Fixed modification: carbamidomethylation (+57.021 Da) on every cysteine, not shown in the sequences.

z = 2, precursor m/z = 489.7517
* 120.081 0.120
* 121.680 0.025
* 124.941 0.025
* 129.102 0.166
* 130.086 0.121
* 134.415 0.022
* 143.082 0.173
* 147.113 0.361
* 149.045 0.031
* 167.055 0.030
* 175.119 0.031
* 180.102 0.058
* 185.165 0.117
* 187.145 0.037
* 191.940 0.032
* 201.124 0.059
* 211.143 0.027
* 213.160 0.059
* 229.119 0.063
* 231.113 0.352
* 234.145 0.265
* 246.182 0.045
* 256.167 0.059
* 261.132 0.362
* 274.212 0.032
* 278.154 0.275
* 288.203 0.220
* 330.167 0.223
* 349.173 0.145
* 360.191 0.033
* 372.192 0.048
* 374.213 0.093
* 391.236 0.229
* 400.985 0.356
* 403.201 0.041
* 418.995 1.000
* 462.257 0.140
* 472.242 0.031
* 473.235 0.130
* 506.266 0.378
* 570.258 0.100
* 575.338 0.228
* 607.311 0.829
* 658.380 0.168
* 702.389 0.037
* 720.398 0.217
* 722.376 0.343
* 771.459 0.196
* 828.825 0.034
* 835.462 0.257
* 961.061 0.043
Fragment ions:
- 147.113: y1
- 278.154: y2
- 391.236: y3
- 506.266: y4
- 607.311: y5
- 720.398: y6
- 372.192: b3
- 473.235: b4
- 129.102: y1-H2O
- 130.086: y1-NH3
- 261.132: y2-NH3
- 374.213: y3-NH3
- 702.389: y6-H2O
- 570.258: b5-H2O
- 231.113: a2
- 201.124: int DL-CO
- 229.119: int DL
- 330.167: int LTD
- 120.081: F immonium
Shortlist:
1. (-17.03)-QFLTDLMK: confident, 99%
PTMs: cyclisation to pyroglutamate on the N-terminus
Elemental formula: C45H71N9O13S
Precursor mass error: -0.4 ppm
Backbone bonds with an ion: 6 of 7
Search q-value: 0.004
Measured neutral mass: 977.489 Da
Order taken from the database: Q1-F2

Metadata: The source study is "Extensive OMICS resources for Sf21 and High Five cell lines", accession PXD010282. Species in the dataset: Spodoptera frugiperda and Trichoplusia ni. Recorded for this sample: strain: High Five; material: cells; extract: tryptic peptides, high pH reversed-phase prefractionated; method: MaxQuant Andromeda peak list, HCD FTMS. The protease used was trypsin. Peaks come from MaxQuant's processed lists, in which most multiply charged fragments are given as 1+.